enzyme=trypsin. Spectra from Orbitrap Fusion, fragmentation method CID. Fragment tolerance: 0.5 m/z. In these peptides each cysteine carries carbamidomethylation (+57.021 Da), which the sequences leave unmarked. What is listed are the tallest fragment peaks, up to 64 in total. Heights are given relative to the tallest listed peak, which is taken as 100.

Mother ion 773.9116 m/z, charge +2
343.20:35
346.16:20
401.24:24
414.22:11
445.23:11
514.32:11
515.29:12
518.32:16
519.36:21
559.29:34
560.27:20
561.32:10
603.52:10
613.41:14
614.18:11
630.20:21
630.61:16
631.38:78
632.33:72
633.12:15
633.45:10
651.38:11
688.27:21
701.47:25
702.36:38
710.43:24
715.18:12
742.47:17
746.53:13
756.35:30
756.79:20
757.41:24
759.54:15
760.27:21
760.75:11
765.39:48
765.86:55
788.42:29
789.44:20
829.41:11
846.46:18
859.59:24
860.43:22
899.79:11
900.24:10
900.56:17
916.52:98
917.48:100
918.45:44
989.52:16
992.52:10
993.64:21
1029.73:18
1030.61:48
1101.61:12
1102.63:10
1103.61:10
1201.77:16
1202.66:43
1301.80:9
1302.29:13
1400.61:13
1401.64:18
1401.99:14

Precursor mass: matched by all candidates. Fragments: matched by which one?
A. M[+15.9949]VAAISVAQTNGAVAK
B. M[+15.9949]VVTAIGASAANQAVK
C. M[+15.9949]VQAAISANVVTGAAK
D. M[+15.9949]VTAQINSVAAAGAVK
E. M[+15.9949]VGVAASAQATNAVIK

B (M[+15.9949]VVTAIGASAANQAVK).

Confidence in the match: 99%
Labelled peaks: 346.16 b3; 445.23 y4; 515.29 y11(2+); 518.32 b5; 559.29 y5; 613.41 b6-H2O or y6-NH3; 631.38 b6; 688.27 b7; 701.47 y7; 759.54 b8; 765.39 parent-H2O(2+); 765.86 parent-NH3(2+); 788.42 y8; 846.46 b9; 859.59 y9; 916.52 y10; 917.48 b10; 918.45 b10 isotope; 1201.77 y13; 1301.80 b14; 1400.61 b15